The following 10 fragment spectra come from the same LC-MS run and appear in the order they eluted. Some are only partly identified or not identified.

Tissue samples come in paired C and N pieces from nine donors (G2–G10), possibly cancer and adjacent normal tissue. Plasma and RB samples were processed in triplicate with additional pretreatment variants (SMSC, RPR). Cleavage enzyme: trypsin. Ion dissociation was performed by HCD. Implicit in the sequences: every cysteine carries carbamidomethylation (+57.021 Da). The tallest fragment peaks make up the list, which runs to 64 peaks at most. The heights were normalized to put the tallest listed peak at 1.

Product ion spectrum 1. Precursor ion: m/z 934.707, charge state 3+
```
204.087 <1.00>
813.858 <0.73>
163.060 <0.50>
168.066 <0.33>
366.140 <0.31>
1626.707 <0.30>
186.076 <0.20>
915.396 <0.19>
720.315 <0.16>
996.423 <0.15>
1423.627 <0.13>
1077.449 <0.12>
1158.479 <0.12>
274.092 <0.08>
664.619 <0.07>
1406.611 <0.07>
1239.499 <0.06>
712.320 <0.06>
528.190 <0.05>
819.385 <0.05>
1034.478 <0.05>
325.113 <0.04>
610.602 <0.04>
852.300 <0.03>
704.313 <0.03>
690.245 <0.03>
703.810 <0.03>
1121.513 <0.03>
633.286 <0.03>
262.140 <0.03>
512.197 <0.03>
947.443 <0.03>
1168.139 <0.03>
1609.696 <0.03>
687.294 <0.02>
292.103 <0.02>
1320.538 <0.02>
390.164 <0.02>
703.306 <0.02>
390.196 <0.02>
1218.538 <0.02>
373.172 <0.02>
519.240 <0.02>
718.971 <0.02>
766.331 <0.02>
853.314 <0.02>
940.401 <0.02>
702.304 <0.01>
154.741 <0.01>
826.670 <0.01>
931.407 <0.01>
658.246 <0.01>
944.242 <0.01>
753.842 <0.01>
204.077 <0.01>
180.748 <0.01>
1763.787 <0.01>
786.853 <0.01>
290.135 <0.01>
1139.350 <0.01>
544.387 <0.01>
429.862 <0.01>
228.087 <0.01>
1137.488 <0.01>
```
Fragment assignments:
* 168.07 = oxonium HexNAc-2H2O
* 186.08 = oxonium HexNAc-H2O
* 204.09 = oxonium HexNAc
* 262.14 = y2
* 366.14 = oxonium HexHexNAc
* 373.17 = y3-NH3
* 390.16 = b4
* 390.20 = y3
* 519.24 = y4
* 528.19 = oxonium Hex2HexNAc
* 610.60 = Y2+++
* 633.29 = y5
* 664.62 = Y3+++
* 687.29 = b7-NH3
* 702.30 = y6-H2O
* 704.31 = b7
* 712.32 = Y0++
* 720.32 = y6
* 813.86 = Y1++
* 819.39 = y7
* 915.40 = Y2++
* 947.44 = y8
* 996.42 = Y3++
* 1034.48 = y9
* 1077.45 = Y4++
* 1121.51 = y10
* 1158.48 = Y5++
* 1218.54 = y11-NH3
* 1423.63 = Y0
* 1626.71 = Y1
ID: TSNSSQVSNEQDK with an N-glycan of about 1378 Da, composition not settled, high

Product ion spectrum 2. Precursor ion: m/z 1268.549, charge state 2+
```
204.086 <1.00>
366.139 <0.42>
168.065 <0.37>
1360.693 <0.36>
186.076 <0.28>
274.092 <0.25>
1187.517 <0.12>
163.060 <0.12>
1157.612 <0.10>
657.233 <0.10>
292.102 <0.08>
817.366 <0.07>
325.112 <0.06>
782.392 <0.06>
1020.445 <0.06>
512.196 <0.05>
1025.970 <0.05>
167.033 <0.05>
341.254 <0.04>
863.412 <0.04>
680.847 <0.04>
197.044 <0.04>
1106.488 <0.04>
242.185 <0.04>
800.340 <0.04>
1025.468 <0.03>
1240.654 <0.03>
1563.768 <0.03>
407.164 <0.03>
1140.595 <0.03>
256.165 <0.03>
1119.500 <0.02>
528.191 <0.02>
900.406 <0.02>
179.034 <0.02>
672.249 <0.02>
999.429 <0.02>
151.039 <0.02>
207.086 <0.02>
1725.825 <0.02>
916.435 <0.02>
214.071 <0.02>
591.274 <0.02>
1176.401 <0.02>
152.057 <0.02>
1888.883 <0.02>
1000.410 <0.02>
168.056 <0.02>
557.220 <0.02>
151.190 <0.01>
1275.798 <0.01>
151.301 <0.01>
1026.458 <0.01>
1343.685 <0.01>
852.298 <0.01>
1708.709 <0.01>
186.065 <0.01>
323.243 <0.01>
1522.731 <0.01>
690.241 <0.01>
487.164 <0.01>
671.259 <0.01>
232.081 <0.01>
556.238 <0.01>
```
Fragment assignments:
* 168.07 = oxonium HexNAc-2H2O
* 186.08 = oxonium HexNAc-H2O
* 204.09 = oxonium HexNAc
* 242.19 = b2
* 323.24 = b3-H2O
* 341.25 = b3
* 366.14 = oxonium HexHexNAc
* 528.19 = oxonium Hex2HexNAc
* 557.22 = int. PESEN
* 591.27 = y5
* 671.26 = int. PESENN
* 680.85 = Y1++
* 782.39 = Y2++
* 800.34 = y7-NH3
* 817.37 = y7
* 863.41 = Y3++
* 916.44 = y8
* 1025.47 = Y5++
* 1025.97 = Y5++ iso1
* 1157.61 = Y0
* 1360.69 = Y1
* 1563.77 = Y2
* 1725.83 = Y3
ID: LKVPESENNK, glycosylated (about 1378 Da of glycan, composition uncertain), high

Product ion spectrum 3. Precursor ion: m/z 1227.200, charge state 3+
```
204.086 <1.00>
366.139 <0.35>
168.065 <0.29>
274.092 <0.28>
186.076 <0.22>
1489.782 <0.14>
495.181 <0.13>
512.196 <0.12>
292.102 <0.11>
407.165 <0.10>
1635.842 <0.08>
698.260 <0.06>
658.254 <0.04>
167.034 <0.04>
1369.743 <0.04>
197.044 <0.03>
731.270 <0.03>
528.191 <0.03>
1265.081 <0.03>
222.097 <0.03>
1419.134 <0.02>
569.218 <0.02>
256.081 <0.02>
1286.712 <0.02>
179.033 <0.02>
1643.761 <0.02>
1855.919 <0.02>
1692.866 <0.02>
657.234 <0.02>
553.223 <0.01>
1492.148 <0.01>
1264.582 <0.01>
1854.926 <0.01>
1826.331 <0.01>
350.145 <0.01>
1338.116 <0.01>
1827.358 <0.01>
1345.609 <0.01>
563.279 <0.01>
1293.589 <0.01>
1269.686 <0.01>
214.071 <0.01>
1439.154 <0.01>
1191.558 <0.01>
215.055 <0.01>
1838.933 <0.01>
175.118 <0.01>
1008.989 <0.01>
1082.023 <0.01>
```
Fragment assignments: none made
ID: unknown

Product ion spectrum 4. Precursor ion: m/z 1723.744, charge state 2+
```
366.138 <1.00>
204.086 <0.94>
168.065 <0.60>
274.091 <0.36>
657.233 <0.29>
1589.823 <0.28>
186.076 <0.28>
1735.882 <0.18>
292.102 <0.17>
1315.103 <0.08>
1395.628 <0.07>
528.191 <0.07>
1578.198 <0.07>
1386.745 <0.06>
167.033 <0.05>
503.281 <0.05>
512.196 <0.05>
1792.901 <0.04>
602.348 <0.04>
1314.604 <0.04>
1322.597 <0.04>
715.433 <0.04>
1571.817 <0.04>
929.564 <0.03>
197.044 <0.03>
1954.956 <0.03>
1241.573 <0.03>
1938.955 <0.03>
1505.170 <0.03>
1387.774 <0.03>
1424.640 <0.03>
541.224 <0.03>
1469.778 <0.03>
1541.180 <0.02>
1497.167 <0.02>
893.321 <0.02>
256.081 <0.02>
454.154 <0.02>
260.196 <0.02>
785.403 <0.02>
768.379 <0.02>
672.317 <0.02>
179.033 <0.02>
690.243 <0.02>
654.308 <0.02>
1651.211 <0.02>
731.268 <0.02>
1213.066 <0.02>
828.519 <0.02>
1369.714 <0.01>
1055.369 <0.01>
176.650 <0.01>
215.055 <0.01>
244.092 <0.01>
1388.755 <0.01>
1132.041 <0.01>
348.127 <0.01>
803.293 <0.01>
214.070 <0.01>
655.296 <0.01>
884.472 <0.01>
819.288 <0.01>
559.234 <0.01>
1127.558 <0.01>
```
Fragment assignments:
* 168.07 = oxonium HexNAc-2H2O
* 186.08 = oxonium HexNAc-H2O
* 204.09 = oxonium HexNAc
* 244.09 = int. NE
* 260.20 = y2
* 274.09 = oxonium NeuAc-H2O
* 292.10 = oxonium NeuAc
* 366.14 = oxonium HexHexNAc
* 503.28 = y4
* 512.20 = oxonium HexHexNAcFuc
* 528.19 = oxonium Hex2HexNAc
* 541.22 = b5-H2O
* 559.23 = b5
* 602.35 = y5
* 654.31 = b6-H2O
* 655.30 = b6-NH3
* 657.23 = oxonium HexHexNAcNeuAc
* 672.32 = b6
* 715.43 = y6
* 768.38 = b7-NH3
* 785.40 = b7
* 828.52 = y7
* 884.47 = b8
* 929.56 = y8
* 1127.56 = b10
* 1386.75 = Y0
* 1589.82 = Y1
* 1735.88 = Y1+Fuc
* 1792.90 = Y2
* 1938.96 = Y2+Fuc
* 1954.96 = Y3
ID: EVN[Glycan:HexNAc4Hex5Fuc1NeuAc1]DTLLVNELK, high
Order taken from the database: E1-D4, N9-E10, L11-K12

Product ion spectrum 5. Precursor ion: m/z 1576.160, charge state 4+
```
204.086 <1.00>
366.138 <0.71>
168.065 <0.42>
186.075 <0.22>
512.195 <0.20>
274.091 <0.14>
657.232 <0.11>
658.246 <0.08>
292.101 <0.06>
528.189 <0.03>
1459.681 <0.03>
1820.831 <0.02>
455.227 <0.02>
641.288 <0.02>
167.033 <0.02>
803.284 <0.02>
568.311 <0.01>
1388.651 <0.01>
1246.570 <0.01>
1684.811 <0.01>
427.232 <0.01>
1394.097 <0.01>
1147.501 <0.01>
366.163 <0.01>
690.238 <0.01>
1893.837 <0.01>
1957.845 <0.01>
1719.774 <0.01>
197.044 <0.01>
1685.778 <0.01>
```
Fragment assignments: none made
ID: no peptide assigned

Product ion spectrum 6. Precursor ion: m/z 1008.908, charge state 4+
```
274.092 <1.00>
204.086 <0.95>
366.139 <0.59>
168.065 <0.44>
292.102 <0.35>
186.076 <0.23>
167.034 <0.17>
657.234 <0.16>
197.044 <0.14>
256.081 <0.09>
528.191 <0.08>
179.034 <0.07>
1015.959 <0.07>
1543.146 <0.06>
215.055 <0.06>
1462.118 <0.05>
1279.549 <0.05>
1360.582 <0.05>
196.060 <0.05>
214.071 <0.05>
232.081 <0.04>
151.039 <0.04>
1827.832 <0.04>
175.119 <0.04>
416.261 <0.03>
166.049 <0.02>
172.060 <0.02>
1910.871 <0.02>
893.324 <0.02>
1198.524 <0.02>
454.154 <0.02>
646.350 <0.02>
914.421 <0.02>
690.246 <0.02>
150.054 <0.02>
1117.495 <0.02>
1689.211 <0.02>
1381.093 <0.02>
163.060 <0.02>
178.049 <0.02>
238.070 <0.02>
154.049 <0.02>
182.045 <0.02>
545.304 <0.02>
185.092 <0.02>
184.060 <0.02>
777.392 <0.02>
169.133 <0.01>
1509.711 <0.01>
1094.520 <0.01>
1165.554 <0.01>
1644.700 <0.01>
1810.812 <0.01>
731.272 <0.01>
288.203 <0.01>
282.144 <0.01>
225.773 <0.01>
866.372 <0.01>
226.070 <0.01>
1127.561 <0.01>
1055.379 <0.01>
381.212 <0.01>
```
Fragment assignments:
* 168.07 = oxonium HexNAc-2H2O
* 175.12 = y1
* 186.08 = oxonium HexNAc-H2O
* 204.09 = oxonium HexNAc
* 274.09 = oxonium NeuAc-H2O
* 288.20 = y2
* 292.10 = oxonium NeuAc
* 366.14 = oxonium HexHexNAc
* 416.26 = y3
* 528.19 = oxonium Hex2HexNAc
* 545.30 = y4
* 646.35 = y5
* 657.23 = oxonium HexHexNAcNeuAc
* 777.39 = y6
* 866.37 = b8
* 914.42 = Y0++
* 1015.96 = Y1++
* 1117.50 = Y2++
* 1198.52 = Y3++
* 1279.55 = Y4++
* 1360.58 = Y5++
* 1827.83 = Y0
ID: GTFTDCALAN[Glycan:HexNAc4Hex5NeuAc2]MTEQIR, high
Order taken from the database: G1-L8, A9-N10

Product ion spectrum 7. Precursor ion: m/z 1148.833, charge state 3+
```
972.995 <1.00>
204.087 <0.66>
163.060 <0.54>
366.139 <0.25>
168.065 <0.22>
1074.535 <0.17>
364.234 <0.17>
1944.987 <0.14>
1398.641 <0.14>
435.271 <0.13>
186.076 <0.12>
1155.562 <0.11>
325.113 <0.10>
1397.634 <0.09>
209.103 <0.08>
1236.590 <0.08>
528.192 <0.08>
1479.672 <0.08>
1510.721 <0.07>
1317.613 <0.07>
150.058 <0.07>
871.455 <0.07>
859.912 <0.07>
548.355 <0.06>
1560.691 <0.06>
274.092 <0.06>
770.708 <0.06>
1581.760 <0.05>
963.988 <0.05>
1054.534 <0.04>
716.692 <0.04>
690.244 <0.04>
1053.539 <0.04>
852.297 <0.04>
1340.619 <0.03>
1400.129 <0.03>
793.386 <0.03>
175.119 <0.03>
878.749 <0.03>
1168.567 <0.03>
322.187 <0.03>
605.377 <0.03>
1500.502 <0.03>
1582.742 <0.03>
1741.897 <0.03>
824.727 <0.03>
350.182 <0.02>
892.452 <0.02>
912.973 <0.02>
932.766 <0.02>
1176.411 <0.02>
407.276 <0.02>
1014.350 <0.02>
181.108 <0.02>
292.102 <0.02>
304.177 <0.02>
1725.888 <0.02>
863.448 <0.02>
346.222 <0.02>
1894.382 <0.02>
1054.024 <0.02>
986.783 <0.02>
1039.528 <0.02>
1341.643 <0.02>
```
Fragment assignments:
* 168.07 = oxonium HexNAc-2H2O
* 175.12 = y1
* 181.11 = int. HA-CO
* 186.08 = oxonium HexNAc-H2O
* 204.09 = oxonium HexNAc
* 209.10 = int. HA
* 322.19 = int. LHA
* 346.22 = b3-H2O
* 364.23 = b3
* 366.14 = oxonium HexHexNAc
* 407.28 = a4
* 435.27 = b4
* 528.19 = oxonium Hex2HexNAc
* 548.36 = b5
* 605.38 = b6
* 716.69 = Y2+++
* 770.71 = Y3+++
* 824.73 = Y4+++
* 871.46 = Y0++
* 878.75 = Y5+++
* 892.45 = b9
* 973.00 = Y1++
* 1039.53 = b10
* 1074.54 = Y2++
* 1155.56 = Y3++
* 1236.59 = Y4++
* 1317.61 = Y5++
* 1741.90 = Y0
* 1944.99 = Y1
ID: LLHALGGDDFLGMLNR, glycosylated (about 1703 Da of glycan, composition uncertain), high

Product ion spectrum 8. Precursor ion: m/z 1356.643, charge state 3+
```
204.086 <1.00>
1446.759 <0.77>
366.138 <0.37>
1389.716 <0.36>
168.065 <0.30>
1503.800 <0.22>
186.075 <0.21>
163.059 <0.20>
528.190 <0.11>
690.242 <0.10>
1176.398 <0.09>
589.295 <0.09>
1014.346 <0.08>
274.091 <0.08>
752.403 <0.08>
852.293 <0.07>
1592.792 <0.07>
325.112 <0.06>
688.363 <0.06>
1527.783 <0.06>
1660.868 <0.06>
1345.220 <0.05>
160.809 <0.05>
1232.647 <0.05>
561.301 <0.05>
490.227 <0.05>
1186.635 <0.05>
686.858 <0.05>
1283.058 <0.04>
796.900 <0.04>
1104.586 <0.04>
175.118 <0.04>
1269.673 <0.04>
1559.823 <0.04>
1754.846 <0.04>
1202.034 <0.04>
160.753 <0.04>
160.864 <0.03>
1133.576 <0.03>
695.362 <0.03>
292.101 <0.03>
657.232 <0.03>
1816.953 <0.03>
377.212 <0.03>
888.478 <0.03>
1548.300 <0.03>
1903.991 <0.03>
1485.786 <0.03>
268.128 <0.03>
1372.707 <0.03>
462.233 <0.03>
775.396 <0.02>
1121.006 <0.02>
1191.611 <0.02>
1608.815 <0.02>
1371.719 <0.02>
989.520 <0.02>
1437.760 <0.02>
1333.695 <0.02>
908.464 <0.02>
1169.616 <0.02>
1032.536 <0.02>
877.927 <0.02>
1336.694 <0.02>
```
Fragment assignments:
* 168.07 = oxonium HexNAc-2H2O
* 175.12 = y1
* 186.08 = oxonium HexNAc-H2O
* 204.09 = oxonium HexNAc
* 366.14 = oxonium HexHexNAc
* 377.21 = y3
* 490.23 = int. PTSGF
* 528.19 = oxonium Hex2HexNAc
* 561.30 = a6
* 589.30 = b6
* 688.36 = b7
* 775.40 = b8
* 888.48 = b9
* 989.52 = b10
* 1032.54 = Y2+++
* 1133.58 = b12
* 1169.62 = y11-NH3
* 1186.64 = y11
* 1232.65 = b13
* 1333.70 = b14
* 1345.22 = Y0++
* 1372.71 = b15-H2O
* 1446.76 = Y1++
* 1485.79 = b16-H2O
* 1503.80 = b16
* 1548.30 = Y2++
ID: VPTSGFVSLTSGVTGIPTSPVTNLTTR plus an N-glycan near 1378 Da; its composition is open, high

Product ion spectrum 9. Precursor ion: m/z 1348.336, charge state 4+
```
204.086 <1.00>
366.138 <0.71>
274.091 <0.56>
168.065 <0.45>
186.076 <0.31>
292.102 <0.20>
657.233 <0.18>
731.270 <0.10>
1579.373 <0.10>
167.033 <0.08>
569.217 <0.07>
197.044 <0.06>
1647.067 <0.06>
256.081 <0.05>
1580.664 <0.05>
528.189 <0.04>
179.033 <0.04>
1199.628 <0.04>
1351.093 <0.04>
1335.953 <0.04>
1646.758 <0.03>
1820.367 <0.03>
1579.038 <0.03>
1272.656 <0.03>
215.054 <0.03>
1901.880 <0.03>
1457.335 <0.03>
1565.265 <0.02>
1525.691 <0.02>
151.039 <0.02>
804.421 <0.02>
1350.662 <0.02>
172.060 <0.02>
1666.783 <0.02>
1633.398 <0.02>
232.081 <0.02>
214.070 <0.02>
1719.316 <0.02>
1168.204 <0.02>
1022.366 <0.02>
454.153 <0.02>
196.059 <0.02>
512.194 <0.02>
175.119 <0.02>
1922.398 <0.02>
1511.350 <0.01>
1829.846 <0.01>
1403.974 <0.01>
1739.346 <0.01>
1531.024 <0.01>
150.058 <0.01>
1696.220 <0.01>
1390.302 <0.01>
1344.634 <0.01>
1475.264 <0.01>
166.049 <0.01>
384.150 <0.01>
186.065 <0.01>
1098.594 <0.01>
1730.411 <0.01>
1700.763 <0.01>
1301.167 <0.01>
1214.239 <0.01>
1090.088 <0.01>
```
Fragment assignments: none made
ID: unknown

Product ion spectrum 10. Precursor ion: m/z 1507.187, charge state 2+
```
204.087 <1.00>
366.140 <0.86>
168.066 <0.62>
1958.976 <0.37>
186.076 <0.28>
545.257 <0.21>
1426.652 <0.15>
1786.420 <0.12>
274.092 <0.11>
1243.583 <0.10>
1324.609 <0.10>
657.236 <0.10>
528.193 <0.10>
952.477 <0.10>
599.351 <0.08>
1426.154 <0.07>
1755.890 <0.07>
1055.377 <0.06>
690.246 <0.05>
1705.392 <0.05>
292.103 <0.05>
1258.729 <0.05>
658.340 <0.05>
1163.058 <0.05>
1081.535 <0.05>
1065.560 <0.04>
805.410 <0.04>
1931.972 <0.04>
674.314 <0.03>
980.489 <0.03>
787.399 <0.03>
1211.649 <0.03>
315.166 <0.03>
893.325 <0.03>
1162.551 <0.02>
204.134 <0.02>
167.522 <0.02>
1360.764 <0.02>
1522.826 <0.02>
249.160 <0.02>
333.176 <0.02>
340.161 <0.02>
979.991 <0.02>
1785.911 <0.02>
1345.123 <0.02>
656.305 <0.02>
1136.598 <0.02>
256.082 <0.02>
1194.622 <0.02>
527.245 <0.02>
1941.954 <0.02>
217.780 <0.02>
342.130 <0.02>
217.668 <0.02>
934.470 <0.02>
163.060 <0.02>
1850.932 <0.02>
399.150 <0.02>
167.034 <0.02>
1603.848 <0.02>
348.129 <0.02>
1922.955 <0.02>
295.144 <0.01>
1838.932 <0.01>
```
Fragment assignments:
* 168.07 = oxonium HexNAc-2H2O
* 186.08 = oxonium HexNAc-H2O
* 204.09 = oxonium HexNAc
* 204.13 = y2
* 249.16 = a2
* 295.14 = int. FF
* 315.17 = y3-H2O
* 333.18 = y3
* 342.13 = int. PDE
* 366.14 = oxonium HexHexNAc
* 399.15 = int. PDEG
* 527.25 = y5-H2O
* 528.19 = oxonium Hex2HexNAc
* 545.26 = y5
* 658.34 = y6
* 674.31 = b7-NH3
* 787.40 = b8-NH3
* 805.41 = y7
* 934.47 = b9-NH3
* 952.48 = y8
* 979.99 = Y1++
* 980.49 = Y1++ iso1
* 1065.56 = y9
* 1081.54 = b10-NH3
* 1136.60 = y10
* 1162.55 = Y3++
* 1163.06 = Y3++ iso1
* 1194.62 = b11-NH3
* 1211.65 = b11
* 1243.58 = Y4++
* 1324.61 = Y5++
* 1755.89 = Y0
* 1958.98 = Y1
ID: YLGNATAIFFLPDEGK carrying about 1257 Da of N-glycan of unsettled composition, high